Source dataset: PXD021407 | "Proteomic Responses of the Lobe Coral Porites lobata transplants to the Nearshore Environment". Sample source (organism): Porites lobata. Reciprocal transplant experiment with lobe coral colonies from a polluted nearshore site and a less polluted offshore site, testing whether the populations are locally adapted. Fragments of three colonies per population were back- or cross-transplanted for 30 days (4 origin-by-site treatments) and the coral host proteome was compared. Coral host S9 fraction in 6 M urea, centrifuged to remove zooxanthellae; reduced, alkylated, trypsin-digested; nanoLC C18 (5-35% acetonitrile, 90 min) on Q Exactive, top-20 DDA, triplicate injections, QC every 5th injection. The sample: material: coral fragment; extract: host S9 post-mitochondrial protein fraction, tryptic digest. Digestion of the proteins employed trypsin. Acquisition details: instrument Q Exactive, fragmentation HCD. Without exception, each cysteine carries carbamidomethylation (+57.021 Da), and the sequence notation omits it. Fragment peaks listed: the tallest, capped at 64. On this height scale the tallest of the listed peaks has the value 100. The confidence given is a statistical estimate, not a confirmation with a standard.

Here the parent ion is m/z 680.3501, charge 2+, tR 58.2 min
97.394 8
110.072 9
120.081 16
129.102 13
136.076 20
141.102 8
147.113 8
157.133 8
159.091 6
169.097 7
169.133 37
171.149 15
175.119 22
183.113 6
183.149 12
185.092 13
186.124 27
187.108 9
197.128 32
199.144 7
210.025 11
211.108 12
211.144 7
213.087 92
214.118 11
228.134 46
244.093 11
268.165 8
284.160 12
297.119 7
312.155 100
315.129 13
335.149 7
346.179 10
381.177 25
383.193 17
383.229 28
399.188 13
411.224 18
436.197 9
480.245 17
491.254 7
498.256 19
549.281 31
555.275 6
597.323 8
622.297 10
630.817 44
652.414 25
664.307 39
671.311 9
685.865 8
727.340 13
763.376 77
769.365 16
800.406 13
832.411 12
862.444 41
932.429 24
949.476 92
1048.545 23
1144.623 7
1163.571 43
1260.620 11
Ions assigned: 175.119 is y1 | 335.149 is y2 | 436.197 is y3 | 549.281 is y4 | 664.307 is y5 | 763.376 is y6 | 862.444 is y7 | 949.476 is y8 | 1048.545 is y9 | 1163.571 is y10 | 1260.620 is y11 | 630.817 is y11^2 | 197.128 is b2 | 312.155 is b3 | 411.224 is b4 | 498.256 is b5 | 597.323 is b6 | 622.297 is y11-17^2 | 480.245 is b5-18 | 169.133 is a2 | 284.160 is a3 | 383.229 is a4 | 169.097 is int(VS-18) | 171.149 is int(VV-28) | 185.092 is int(PD-28) | 187.108 is int(VS) | 199.144 is int(VV) | 213.087 is int(PD) | 399.188 is int(PDVS)
First choice: VPDVSVVDLTCR
Confidence in the match: 0.99
Not ruled out: none found
Modifications: only the fixed ones | Calculated monoisotopic mass: 1358.6864 Da | Bonds covered: 11 of 11 | Specificity: one end was not made by the enzyme | Order not shown by the fragments: none